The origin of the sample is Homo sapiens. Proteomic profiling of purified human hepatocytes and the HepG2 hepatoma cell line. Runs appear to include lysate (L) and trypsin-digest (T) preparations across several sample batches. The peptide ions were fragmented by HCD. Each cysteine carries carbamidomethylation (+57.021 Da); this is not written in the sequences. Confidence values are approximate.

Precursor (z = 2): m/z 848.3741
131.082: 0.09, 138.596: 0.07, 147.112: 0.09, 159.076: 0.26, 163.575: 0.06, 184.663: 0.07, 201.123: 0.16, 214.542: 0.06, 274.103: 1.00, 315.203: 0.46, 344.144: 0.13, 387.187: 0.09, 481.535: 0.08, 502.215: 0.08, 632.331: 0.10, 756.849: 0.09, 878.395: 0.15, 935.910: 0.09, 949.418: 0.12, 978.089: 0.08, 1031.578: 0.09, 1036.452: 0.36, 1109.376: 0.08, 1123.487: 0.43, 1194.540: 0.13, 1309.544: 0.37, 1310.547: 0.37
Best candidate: SADIDASSAMDTSEPAK - very high, 99%
Chemical formula: C67H110N18O31S | Theoretical neutral mass: 1694.7305 Da | Precursor mass error: +1.8 ppm | Share of listed intensity explained: 85% | Bond coverage: 11 of 16
Peak labels: [(147.112, "y1+ +K"), (315.203, "y3+ +PA"), (632.331, "y6+ +TSE"), (878.395, "y8+ +MD"), (949.418, "y9+ +A"), (1036.452, "y10+ +S"), (1123.487, "y11+ +S"), (1194.540, "y12+ +A"), (1309.544, "y13+ +D"), (159.076, "b2+ +SA"), (274.103, "b3+ +D"), (387.187, "b4+ +I"), (502.215, "b5+ +D"), (201.123, "y2-NH3+"), (131.082, "a2+"), (344.144, "int DID"), (1310.547, "y13+ isotope")]